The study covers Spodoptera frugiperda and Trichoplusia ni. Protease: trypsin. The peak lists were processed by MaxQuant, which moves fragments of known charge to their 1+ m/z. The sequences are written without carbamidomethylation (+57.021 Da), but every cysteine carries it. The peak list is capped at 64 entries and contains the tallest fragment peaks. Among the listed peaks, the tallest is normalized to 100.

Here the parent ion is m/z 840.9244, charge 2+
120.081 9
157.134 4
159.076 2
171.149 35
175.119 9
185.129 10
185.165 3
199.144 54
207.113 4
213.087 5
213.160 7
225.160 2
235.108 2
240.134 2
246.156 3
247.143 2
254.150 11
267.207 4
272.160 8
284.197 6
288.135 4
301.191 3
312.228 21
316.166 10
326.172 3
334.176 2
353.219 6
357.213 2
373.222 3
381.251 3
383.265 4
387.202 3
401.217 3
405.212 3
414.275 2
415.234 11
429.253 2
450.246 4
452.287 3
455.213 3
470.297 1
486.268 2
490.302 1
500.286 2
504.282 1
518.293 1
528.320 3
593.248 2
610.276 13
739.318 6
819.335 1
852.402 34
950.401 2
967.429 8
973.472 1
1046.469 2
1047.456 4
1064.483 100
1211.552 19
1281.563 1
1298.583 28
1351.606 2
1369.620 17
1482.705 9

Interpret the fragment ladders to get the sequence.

The precursor, m/z 840.9244 with charge state 2+, has neutral mass 1679.834 Da.

The y ions, taken from the C-terminus, build up from water plus a proton (19.018):
y1 175.119: +156.101 = R
y2 246.156: +71.037 = A
y4 450.246: +204.090 = a gap that could be F + G
y5 610.276: +160.030 = C(+57.02)
y6 739.318: +129.042 = E
y7 852.402: +113.084 = L/I
y8 967.429: +115.027 = D
y9 1064.483: +97.054 = P
y10 1211.552: +147.069 = F
y11 1298.583: +87.031 = S
y12 1369.620: +71.037 = A
y13 1482.705: +113.085 = L/I
MH+ - last y ion: 198.14 = perhaps V + V

The b ladder begins at 1.007 (a proton) and is read from the N-terminus:
b2 199.144: +198.137 = perhaps V + V
b3 312.228: +113.084 = L/I
b4 383.265: +71.037 = A
b5 470.297: +87.032 = S

These singly charged ions give only part of the sequence: [198.137 Da]LASFPDLEC[204.090 Da]AR. Leu and Ile weigh the same, so both are written L.

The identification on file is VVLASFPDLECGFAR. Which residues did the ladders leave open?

VV accounts for the 198.137 gap (calc. 198.137).
GF accounts for the 204.090 gap (calc. 204.090).
Peptide mass: 1679.834 Da (calculated).

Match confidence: near certain, 99%
Marked peaks:
175.119 → y1
246.156 → y2
450.246 → y4
610.276 → y5
739.318 → y6
852.402 → y7
967.429 → y8
1064.483 → y9
1211.552 → y10
1298.583 → y11
1369.620 → y12
1482.705 → y13
199.144 → b2
312.228 → b3
383.265 → b4
470.297 → b5
593.248 → y5-NH3
950.401 → y8-NH3
1046.469 → y9-H2O
1047.456 → y9-NH3
1281.563 → y11-NH3
1351.606 → y12-H2O
452.287 → b5-H2O
171.149 → a2
157.134 → internal LA-CO
159.076 → internal AS
185.129 → internal LA
185.165 → internal VL-CO
207.113 → internal SF-CO
213.087 → internal PD
213.160 → internal VL
235.108 → internal SF
254.150 → internal LAS-H2O
272.160 → internal LAS
284.197 → internal VLA
326.172 → internal PDL
455.213 → internal PDLE
120.081 → imm. F